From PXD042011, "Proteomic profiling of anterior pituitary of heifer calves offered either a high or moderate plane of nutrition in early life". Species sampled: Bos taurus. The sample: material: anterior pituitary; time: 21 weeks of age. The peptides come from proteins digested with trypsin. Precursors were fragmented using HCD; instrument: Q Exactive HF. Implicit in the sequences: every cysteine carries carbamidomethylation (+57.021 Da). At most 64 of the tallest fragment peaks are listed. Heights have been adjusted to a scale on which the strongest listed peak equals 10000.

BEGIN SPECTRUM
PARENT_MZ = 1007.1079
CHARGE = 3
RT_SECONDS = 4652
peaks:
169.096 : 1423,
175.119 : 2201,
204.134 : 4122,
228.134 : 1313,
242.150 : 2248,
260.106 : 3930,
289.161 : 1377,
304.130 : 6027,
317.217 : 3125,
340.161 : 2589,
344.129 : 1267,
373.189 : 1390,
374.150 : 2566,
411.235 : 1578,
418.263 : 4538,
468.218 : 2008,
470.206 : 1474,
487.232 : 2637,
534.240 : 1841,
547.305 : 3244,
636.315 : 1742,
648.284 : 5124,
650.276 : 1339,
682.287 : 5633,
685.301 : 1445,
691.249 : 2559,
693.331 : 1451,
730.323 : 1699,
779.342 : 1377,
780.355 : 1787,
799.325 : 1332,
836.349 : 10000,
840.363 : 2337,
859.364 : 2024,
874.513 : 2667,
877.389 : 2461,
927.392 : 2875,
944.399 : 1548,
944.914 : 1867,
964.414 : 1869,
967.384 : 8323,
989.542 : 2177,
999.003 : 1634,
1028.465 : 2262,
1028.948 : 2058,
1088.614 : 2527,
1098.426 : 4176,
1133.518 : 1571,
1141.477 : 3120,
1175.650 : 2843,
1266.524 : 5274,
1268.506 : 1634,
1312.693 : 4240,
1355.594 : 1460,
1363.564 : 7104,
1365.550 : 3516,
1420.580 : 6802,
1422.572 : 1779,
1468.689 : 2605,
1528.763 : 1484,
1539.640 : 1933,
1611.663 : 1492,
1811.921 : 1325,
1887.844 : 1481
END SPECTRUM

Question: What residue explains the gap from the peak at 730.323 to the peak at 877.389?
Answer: The gap comes to 147.066. The residue that fits is phenylalanine (F), residue mass 147.068.

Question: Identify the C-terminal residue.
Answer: Arginine, i.e. R.

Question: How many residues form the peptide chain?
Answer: 30 residues in total.

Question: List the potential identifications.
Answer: GAINMGDAFSPAPAGNQGPPAMMGMNMNNR, high

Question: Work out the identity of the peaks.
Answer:
175.12,y1
289.16,y2
534.24,y4
648.28,y5
779.34,y6
836.35,y7
967.38,y8
1098.43,y9
1266.52,y11
1363.56,y12
682.29,y12^2+
1420.58,y13
1887.84,y18
944.40,y18^2+
1028.47,y20^2+
242.15,b3
487.23,b5
730.32,b8
877.39,b9
964.41,b10
470.21,b5-17
859.36,b9-18
169.10,internal PA
228.13,internal IN
340.16,internal PAGN
468.22,internal PAGNQ
Probably co-isolated: VCINSEHSVDTLLETLGK (2+), giving y2 204.13, b2 260.11, y3 317.22, b3 373.19, y4 418.26, y5 547.31, b7 840.36, b8 927.39, y9 989.54, y10 1088.61, y11 1175.65